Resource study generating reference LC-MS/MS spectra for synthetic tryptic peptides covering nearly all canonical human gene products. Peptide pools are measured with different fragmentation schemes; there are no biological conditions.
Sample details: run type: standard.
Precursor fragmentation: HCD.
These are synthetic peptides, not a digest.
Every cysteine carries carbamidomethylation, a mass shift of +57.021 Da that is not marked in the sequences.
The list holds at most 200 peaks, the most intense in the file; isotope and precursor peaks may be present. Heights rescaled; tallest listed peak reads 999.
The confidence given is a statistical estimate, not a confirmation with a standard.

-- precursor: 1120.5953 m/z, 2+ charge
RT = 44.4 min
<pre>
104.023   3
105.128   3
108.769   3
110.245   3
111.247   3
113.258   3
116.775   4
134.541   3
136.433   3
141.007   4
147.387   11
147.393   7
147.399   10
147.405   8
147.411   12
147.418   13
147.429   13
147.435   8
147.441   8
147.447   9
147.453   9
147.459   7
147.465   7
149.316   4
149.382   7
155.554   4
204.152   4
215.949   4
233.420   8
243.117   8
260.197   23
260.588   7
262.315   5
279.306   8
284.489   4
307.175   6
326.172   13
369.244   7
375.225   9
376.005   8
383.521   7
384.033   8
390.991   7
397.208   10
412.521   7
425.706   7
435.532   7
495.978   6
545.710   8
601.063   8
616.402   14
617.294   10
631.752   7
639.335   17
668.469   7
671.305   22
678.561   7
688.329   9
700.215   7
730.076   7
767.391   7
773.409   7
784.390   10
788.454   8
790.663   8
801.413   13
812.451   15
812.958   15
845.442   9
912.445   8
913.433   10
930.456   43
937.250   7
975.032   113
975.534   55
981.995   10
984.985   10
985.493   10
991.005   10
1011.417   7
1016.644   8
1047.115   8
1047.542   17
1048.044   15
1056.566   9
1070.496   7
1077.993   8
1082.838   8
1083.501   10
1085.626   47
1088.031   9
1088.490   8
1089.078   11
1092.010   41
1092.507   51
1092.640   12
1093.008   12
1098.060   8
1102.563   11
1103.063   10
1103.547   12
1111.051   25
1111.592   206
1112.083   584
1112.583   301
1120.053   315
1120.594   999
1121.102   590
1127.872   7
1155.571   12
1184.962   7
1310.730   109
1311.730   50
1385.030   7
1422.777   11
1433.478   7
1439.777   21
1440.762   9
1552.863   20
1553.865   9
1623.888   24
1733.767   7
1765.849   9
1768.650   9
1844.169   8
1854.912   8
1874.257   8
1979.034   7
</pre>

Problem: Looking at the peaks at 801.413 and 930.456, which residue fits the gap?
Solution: The gap amounts to 129.043; the matching residue is glutamate (E) at residue mass 129.043.

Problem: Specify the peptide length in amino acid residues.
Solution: The peptide has 20 residues.

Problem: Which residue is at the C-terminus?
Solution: Lysine, symbol K.

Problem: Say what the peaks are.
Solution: 260.197 is y2; 326.172 is int. PLD; 375.225 is y3; 397.208 is int. PLDA; 616.402 is y5; 617.294 is b5; 639.335 is int. PLDALE; 671.305 is b6-NH3; 688.329 is b6; 784.390 is b7-NH3; 788.454 is y7; 801.413 is b7; 812.451 is y15++; 812.958 is y15++ isotope; 912.445 is b8-H2O; 913.433 is b8-NH3; 930.456 is b8; 975.032 is y18++; 975.534 is y18++ isotope; 981.995 is b18-H2O++; 991.005 is b18++; 1047.542 is b19++; 1048.044 is b19++ isotope; 1056.566 is y19++; 1085.626 is y10; 1111.592 is prec-H2O++; 1112.083 is prec-NH3++; 1112.583 is prec-NH3++ isotope; 1120.594 is prec++; 1121.102 is prec++ isotope; 1155.571 is b10; 1310.730 is y12; 1311.730 is y12 isotope; 1439.777 is y13; 1552.863 is y14; 1553.865 is y14 isotope; 1623.888 is y15

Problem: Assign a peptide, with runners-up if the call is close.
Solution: QYPLDALEPQPSIGDIKDIK
Chance of being right: 0.99